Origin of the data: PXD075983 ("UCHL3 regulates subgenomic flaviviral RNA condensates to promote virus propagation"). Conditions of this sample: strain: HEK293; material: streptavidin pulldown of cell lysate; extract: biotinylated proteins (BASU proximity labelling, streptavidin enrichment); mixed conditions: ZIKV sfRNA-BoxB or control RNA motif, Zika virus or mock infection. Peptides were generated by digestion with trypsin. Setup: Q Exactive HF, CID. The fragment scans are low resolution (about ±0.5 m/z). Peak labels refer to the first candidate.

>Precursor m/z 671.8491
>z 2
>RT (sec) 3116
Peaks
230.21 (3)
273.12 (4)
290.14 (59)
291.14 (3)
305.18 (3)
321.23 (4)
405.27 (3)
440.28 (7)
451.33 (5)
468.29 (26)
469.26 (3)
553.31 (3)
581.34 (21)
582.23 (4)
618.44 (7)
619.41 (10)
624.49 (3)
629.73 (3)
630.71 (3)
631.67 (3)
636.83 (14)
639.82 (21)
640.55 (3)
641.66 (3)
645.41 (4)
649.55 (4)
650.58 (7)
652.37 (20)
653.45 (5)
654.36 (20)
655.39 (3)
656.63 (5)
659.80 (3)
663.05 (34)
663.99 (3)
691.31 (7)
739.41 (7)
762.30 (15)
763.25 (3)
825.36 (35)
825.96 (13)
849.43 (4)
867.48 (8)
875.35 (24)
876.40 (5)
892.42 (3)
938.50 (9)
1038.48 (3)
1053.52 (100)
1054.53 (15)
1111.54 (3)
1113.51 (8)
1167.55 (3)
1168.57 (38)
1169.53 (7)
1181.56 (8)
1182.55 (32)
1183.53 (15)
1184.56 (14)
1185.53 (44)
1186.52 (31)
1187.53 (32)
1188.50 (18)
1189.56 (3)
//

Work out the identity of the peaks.
290.14 is y2; 405.27 is y3; 691.31 is y6; 762.30 is y7; 875.35 is y8; 468.29 is b1; 581.34 is b2; 652.37 is b3; 739.41 is b4; 867.48 is b5; 938.50 is b6; 1053.52 is b7; 1168.57 is b8; 273.12 is y2-NH3; 849.43 is b5-H2O; 440.28 is a1; 553.31 is a2; 624.49 is a3; 663.05 is parent-H2O²⁺; 469.26 is b1+i; 582.23 is b2+i; 653.45 is b3+i; 763.25 is y7+i; 876.40 is y8+i; 1054.53 is b7+i; 1169.53 is b8+i

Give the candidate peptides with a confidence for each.
(tmtpro)-YIASQADDR, 99%

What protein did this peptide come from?
Protein HIRA (HIRA, P54198), residues 188 to 196.